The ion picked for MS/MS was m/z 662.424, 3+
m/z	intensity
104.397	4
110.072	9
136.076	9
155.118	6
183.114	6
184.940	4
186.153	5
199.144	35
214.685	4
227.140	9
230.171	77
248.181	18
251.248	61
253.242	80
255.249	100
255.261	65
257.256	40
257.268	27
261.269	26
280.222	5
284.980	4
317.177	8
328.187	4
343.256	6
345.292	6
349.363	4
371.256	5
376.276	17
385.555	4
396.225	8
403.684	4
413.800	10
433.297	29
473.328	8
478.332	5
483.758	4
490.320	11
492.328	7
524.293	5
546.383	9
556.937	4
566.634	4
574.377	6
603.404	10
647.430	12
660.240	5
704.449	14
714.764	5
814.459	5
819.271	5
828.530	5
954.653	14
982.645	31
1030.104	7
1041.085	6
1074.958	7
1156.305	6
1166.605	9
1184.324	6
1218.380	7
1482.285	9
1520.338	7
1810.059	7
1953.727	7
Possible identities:
* (tmt)-K(tmt)PGLQIWTINK(tmt) (confidence 0.90)
PTMs: a TMT 6/10/11-plex tag on the N-terminus, a TMT 6/10/11-plex tag on K1 and a TMT 6/10/11-plex tag on K11
Intensity explained: 19%
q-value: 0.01
From protein: Villin-like (A0A3Q2DU36)
Position in protein: 15-25
Protein's organism: Cyprinodon variegatus
Neutral mass: 1984.250 Da
Stretches of unproven order: K1-G3, L4-Q5, I6-W7
Identified fragments:
230.171 → whole tag
982.645 → b5
376.276 → y1
954.653 → a5
704.449 → y4
490.320 → y2
603.404 → y3
371.256 → b3++

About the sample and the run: The sample material stems from Cyprinodon variegatus. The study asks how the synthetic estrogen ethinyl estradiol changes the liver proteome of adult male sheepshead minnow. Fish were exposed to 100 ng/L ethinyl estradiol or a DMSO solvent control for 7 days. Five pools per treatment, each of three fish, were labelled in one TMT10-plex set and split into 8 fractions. Conditions of this sample: run type: fraction series; material: liver; sex: male; TMT mix: 5 ethinyl estradiol 100 ng/L pools and 5 solvent control (DMSO) pools; time: 7 days exposure. Cleavage enzyme: trypsin. Mass spectrometer used: LTQ Orbitrap Elite.